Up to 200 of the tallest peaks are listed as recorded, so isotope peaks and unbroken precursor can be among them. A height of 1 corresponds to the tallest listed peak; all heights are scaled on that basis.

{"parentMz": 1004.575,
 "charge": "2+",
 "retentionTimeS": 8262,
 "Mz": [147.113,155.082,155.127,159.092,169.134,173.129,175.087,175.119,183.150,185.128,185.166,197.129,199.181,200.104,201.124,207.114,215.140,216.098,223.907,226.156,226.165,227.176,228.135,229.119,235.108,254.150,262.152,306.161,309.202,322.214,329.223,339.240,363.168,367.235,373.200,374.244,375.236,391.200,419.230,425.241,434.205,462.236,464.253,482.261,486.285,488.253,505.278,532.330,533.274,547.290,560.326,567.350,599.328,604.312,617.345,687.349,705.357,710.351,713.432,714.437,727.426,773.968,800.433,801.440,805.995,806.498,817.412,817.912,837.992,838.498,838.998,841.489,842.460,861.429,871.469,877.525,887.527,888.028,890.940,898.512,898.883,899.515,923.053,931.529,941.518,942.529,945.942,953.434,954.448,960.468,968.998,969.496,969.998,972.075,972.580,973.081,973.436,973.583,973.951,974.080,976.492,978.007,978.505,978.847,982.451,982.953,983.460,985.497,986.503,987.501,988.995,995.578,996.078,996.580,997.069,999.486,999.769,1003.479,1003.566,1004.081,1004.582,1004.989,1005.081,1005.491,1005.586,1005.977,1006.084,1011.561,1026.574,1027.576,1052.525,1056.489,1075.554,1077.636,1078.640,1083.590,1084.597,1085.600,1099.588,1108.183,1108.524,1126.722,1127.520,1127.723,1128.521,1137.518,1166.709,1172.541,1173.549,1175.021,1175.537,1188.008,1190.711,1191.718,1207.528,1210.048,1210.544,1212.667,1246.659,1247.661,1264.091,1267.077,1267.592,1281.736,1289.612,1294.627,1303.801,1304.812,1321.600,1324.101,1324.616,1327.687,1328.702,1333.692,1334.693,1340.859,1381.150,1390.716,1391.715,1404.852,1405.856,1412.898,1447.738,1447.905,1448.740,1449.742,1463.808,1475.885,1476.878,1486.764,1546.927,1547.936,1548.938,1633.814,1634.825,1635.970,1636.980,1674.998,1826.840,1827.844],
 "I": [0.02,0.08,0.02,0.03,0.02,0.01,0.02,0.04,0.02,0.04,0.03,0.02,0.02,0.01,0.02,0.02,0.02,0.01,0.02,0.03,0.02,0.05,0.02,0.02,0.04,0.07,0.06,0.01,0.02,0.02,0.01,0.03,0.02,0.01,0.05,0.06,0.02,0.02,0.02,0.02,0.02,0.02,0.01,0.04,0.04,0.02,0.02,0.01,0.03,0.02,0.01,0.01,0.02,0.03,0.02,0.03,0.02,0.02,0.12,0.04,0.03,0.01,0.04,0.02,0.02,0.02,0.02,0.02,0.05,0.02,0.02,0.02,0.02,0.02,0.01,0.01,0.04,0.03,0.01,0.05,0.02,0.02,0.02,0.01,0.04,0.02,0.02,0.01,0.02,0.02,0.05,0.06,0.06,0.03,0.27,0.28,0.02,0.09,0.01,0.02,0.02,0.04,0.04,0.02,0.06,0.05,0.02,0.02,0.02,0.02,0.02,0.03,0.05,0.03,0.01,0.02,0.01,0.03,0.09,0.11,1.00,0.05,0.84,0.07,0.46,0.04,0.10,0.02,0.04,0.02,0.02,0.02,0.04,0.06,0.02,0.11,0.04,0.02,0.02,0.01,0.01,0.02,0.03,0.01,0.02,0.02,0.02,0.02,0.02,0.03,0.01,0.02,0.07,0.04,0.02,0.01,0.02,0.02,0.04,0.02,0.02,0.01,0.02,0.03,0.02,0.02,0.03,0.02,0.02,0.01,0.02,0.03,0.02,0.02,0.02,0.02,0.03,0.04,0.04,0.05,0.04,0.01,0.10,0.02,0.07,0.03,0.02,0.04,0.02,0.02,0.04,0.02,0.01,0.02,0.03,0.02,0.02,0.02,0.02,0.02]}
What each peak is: 155.127 (y1 +K(+8)); 226.165 (y2 +A); 373.200 (y3 +M(ox)); 486.285 (y4 +I); 727.426 (y6 +QI); 842.460 (y7 +D); 941.518 (y8 +V); 1077.636 (y9 +K(+8)); 1190.711 (y10 +L); 1303.801 (y11 +I); 1404.852 (y12 +T); 1475.885 (y13 +A); 1546.927 (y14 +A); 773.968 (y14++); 1674.998 (y16 +GA); 837.992 (y16++); 887.527 (y17++ +V); 923.053 (y18++ +A); 235.108 (b2 +YA); 391.200 (b4 +VG); 462.236 (b5 +A); 533.274 (b6 +A); 604.312 (b7 +A); 705.357 (b8 +T); 931.529 (b10 +IL); 1166.709 (b12 +K(+8)V); 1281.736 (b13 +D); 1635.970 (b16 +QII); 309.202 (y3-CH4SO); 877.525 (y8-CH4SO); 1126.722 (y10-CH4SO); 1340.859 (y12-CH4SO); 805.995 (y16-CH4SO++); 687.349 (b8-H2O); 800.433 (b9-H2O); 207.114 (a2); 505.278 (a6); 972.580 (precursor-CH4SO++); 995.578 (precursor-H2O++); 996.078 (precursor-NH3++); 1004.582 (precursor++); 200.104 (internal-GAA); 228.135 (internal-AVG); 801.440 (b9-H2O isotope); 806.498 (y16-CH4SO++ isotope); 838.498 (y16++ isotope); 838.998 (y16++ 2nd isotope); 888.028 (y17++ isotope); 942.529 (y8 isotope); 973.081 (precursor-CH4SO++ isotope); 973.583 (precursor-CH4SO++ 2nd isotope); 974.080 (precursor-CH4SO++ 3rd isotope); 996.580 (precursor-NH3++ isotope); 1005.081 (precursor++ isotope); 1005.586 (precursor++ 2nd isotope); 1006.084 (precursor++ 3rd isotope); 1078.640 (y9 isotope); 1127.723 (y10-CH4SO isotope); 1191.718 (y10 isotope); 1304.812 (y11 isotope); 1405.856 (y12 isotope); 1476.878 (y13 isotope); 1547.936 (y14 isotope); 1548.938 (y14 2nd isotope); 1636.980 (b16 isotope)
Potential peptides: {"YAVGAAATILK(+8)VDQIIM(ox)AK(+8)": "high, 90%"}
Elemental formula: C78[13C]12H154N18[15N]4O26S
Monoisotopic mass: 2007.1409 Da
Explained intensity: 54%
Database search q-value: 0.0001
Protein match: T-complex protein 1 subunit theta (CCT8, Q7K3J0)
Position in protein: 511-529
Precursor neutral mass: 2007.135 Da
Residues whose order the peaks leave open: Q14-I15

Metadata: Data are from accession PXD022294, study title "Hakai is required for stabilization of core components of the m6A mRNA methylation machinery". Species sampled: Drosophila melanogaster. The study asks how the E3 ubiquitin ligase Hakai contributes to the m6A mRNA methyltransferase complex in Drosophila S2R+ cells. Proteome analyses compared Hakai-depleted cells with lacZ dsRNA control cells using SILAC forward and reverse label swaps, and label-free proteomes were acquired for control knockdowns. Sample conditions: strain: S2R+; material: cells; silac mix: Hakai knockdown (heavy) vs lacZ control knockdown (light), forward. Cleaved with trypsin. Instrument: Q Exactive Plus, HCD.